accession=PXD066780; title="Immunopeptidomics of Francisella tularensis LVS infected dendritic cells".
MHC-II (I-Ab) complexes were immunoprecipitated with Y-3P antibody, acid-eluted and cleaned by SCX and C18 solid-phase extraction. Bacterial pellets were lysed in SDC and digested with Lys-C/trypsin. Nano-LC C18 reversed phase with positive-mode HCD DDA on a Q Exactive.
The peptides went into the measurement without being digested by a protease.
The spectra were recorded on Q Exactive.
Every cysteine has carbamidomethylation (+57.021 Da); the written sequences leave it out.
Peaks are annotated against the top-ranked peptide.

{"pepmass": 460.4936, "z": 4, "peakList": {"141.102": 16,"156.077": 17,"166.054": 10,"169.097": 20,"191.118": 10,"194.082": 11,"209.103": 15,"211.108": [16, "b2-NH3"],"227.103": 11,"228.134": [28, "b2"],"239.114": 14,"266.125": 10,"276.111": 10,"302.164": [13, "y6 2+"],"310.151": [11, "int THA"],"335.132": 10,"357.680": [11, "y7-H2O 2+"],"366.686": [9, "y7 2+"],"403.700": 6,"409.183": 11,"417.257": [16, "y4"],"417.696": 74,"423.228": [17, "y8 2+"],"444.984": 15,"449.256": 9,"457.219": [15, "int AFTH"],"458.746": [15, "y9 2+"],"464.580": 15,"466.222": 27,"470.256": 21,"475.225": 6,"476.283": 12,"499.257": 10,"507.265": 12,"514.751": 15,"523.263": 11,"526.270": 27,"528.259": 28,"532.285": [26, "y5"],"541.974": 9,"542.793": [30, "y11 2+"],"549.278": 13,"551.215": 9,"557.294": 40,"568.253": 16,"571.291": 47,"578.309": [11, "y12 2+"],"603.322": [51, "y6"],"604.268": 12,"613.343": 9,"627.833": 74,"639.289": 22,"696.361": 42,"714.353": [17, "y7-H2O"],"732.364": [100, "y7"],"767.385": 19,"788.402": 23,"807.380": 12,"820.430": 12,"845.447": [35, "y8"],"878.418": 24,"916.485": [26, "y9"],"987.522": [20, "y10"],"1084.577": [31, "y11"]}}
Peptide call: VQAFTHAPAALEADRGGK
P(correct): 99%
Mods: none
Mass error: +1.0 ppm
Intensity explained: 37%
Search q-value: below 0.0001
Protein's organism: Mus musculus
Observed mass: 1837.945 Da
Stretches of unproven order: V1-Q2, A3-H6, R15-K18